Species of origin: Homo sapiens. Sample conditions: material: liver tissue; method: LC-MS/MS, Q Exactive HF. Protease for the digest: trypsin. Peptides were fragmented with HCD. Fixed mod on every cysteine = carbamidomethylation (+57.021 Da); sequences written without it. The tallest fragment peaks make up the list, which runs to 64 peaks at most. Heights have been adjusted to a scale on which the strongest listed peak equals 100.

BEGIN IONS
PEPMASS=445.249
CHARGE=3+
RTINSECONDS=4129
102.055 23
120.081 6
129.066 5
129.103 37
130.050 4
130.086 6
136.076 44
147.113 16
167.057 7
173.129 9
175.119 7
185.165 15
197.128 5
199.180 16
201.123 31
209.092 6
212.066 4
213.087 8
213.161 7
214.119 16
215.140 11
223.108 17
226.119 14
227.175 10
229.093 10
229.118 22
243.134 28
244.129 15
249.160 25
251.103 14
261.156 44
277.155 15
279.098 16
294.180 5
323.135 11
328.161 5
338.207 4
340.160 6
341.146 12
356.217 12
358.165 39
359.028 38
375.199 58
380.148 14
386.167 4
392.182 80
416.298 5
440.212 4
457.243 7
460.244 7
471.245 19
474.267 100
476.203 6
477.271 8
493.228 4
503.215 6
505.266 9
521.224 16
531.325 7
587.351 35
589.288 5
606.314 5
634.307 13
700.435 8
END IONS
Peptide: LYDLELIVNNK (firm)
Modified residues: none
Elemental formula: C61H100N14O19
Monoisotopic mass: 1332.7289 Da
Matched intensity: 75%
Backbone bonds with an ion: 9 of 10
Taxon: Homo sapiens
Fragment assignments:
147.11	y1
261.16	y2
375.20	y3
474.27	y4
587.35	y5
294.18	y5 2+
700.44	y6
277.16	b2
392.18	b3
505.27	b4
634.31	b5
129.10	y1-H2O
130.09	y1-NH3
244.13	y2-NH3
457.24	y4-NH3
249.16	a2
477.27	a4
606.31	a5
185.17	int. IV-CO
199.18	int. LI-CO
201.12	int. DL-CO
213.16	int. IV
214.12	int. VN
215.14	int. LE-CO
227.18	int. LI
229.09	int. NN
229.12	int. DL
243.13	int. LE
251.10	int. YD-CO
279.10	int. YD
328.16	int. VNN
338.21	int. LEL-H2O
356.22	int. LEL
471.25	int. DLEL
521.22	int. YDLE
102.06	imm. E
136.08	imm. Y